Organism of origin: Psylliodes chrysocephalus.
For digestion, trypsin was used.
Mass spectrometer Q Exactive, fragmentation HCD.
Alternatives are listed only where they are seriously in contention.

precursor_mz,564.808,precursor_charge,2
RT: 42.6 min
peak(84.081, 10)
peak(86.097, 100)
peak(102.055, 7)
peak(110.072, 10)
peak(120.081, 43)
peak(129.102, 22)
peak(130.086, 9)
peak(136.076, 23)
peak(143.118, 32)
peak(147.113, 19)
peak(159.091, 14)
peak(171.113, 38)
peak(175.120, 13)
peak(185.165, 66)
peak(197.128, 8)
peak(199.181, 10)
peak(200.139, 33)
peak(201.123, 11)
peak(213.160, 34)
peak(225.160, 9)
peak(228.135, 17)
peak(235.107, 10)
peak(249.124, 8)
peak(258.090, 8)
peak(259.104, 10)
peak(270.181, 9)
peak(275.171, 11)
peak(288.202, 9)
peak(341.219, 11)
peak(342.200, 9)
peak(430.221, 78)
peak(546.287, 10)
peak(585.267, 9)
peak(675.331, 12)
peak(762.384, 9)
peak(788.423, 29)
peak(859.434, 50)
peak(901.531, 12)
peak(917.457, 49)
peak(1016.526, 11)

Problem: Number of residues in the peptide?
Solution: 11 residues.

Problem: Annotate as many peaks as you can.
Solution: 147.113: y1, 275.171: y3, 762.384: y7, 859.434: y8, 430.221: y8²⁺, 171.113: b2, 270.181: b3, 129.102: y1-H2O, 130.086: y1-NH3, 200.139: y2-H2O, 201.123: y2-NH3, 143.118: a2, 197.128: VP internal, 258.090: PC(cam) internal, 585.267: PC(cam)LVD internal, 84.081: immonium K-NH3, 86.097: immonium L/I

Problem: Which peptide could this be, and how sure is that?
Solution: GLVPC(cam)LVDGAK (almost certain)
Probable co-eluting peptide: IVELEEELR (2+), giving 175.120: y1, 213.160: b2, 288.202: y2, 342.200: b3, 546.287: y4, 675.331: y5, 917.457: y7, 1016.526: y8